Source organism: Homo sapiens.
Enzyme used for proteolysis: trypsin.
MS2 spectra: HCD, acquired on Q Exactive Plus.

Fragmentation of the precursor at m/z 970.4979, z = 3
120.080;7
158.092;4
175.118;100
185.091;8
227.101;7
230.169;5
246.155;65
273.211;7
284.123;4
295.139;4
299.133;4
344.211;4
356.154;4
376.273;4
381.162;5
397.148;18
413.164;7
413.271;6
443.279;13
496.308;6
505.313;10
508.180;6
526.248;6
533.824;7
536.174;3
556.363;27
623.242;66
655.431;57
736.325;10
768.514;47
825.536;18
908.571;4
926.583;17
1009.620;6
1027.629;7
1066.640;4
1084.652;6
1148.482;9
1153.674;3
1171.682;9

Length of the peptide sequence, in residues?
Number of residues: 25.

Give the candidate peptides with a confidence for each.
(+229.16)-NVLVIGTTGSQTTFLPEGELPEC(+47.98)AR - 0.90

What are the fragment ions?
- 175.12: y1
- 246.16: y2
- 397.15: y3
- 623.24: y5
- 736.33: y6
- 1148.48: y10
- 344.21: b1
- 443.28: b2
- 556.36: b3
- 655.43: b4
- 768.51: b5
- 825.54: b6
- 926.58: b7
- 1027.63: b8
- 1084.65: b9
- 1171.68: b10
- 158.09: y1-NH3
- 508.18: y4-H2O
- 908.57: b7-H2O
- 1009.62: b8-H2O
- 1066.64: b9-H2O
- 1153.67: b10-H2O
- 227.10: internal PE
- 284.12: internal PEG
- 413.16: internal PEGE
- 526.25: internal PEGEL
- 120.08: immonium F
- 230.17: whole tag

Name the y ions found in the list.
y1, y2, y3, y5, y6 and y10.